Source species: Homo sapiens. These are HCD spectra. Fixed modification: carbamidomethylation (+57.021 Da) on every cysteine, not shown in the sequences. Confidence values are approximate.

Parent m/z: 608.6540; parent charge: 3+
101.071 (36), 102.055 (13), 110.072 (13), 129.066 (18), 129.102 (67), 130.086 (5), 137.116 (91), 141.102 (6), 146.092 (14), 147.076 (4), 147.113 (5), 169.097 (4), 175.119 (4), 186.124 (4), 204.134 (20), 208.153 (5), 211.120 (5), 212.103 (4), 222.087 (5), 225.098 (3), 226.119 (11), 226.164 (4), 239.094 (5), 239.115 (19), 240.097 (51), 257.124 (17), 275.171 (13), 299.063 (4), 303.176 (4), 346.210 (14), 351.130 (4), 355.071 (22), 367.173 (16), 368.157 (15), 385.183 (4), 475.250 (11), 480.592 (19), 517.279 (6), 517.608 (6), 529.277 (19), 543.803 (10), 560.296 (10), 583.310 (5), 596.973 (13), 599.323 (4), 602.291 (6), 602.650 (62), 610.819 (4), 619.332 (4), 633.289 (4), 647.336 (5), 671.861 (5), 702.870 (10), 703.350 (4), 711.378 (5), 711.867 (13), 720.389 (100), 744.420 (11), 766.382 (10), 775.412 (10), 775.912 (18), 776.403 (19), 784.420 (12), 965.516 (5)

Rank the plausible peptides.
QQQPQQQRGAAKEAAGK
Assignment confidence: almost certain

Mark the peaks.
a1 = 101.07 | E immonium = 102.06 | internal-GA = 129.07 | y1-18 = 129.10 | y1-17 = 130.09 | y1 = 147.11 | y2-18 = 186.12 | y2 = 204.13 | internal-QP = 226.12 | b2-18 = 239.12 | b2-17 = 240.10 | b2 = 257.12 | y3 = 275.17 | y4 = 346.21 | b3-18 = 367.17 | b3-17 = 368.16 | b3 = 385.18 | y5 = 475.25 | y14^3+ = 480.59 | y11^2+ = 543.80 | y12-17^2+ = 599.32 | precursor-18^3+ = 602.65 | y13^2+ = 671.86 | y14-18^2+ = 711.38 | y14^2+ = 720.39 | y15-18^2+ = 775.41 | y15-17^2+ = 775.91 | y15^2+ = 784.42